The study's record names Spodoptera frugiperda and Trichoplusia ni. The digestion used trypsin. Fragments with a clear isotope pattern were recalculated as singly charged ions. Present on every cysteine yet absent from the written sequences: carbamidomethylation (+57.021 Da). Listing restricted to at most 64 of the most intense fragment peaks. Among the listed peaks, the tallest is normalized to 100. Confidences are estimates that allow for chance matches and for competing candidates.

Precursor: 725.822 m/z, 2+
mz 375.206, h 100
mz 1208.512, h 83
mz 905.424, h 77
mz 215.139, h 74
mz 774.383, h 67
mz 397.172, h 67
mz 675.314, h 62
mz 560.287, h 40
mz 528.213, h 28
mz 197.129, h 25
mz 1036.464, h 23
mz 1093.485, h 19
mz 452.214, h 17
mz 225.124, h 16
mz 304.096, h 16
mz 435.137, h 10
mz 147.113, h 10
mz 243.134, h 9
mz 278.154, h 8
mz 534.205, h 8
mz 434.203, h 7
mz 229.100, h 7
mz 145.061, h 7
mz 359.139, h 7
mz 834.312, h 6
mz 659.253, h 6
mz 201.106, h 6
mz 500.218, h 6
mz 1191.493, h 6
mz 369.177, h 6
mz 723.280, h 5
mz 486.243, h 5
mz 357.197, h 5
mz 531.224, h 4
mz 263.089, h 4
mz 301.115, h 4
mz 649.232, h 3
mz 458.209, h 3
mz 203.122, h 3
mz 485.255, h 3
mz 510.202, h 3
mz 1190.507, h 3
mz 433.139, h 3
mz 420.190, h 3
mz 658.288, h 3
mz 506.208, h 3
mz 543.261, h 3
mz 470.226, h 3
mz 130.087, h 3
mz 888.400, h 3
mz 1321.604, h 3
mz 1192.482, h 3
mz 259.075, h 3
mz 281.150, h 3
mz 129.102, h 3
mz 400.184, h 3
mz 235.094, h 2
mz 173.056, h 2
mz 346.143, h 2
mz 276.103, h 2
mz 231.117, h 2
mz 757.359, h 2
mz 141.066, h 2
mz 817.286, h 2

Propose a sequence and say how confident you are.
ELN[Deamidated]GMMVDGQPMK
Certainty: secure
Other possibilities: none in contention

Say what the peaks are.
ion	m/z
y(3)	375.206
y(11)	1208.512
y(8)	905.424
a(2)	215.139
y(7)	774.383
b(4)-H2O	397.172
y(6)	675.314
y(5)	560.287
b(5)-H2O	528.213
y(9)	1036.464
y(10)	1093.485
b(2)-H2O	225.124
internal N[Deamidated]GM	304.096
internal N[Deamidated]GMM	435.137
y(1)	147.113
b(2)	243.134
y(2)	278.154
internal PM	229.100
internal N[Deamidated]G-CO	145.061
b(6)-H2O	659.253
internal PM-CO	201.106
y(11)-NH3	1191.493
y(4)-NH3	486.243
y(3)-H2O	357.197
internal MM	263.089
internal DGQ	301.115
internal MV-CO	203.122
y(4)-H2O	485.255
y(11)-H2O	1190.507
y(6)-NH3	658.288
y(5)-NH3	543.261
y(1)-NH3	130.087
y(8)-NH3	888.400
y(12)	1321.604
y(1)-H2O	129.102
internal VDGQ	400.184
internal MM-CO	235.094
internal N[Deamidated]G	173.056
internal MVD	346.143
internal MV	231.117
y(7)-NH3	757.359

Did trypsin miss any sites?
Count: 0.

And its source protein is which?
RNA-binding protein lark isoform X1 (LOC118271581, A0A2H1VW38, Spodoptera frugiperda), residues 138 to 150 (other genes whose proteins hold it: 1).

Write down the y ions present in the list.
y1, y2, y3, y5, y6, y7, y8, y9, y10, y11 and y12.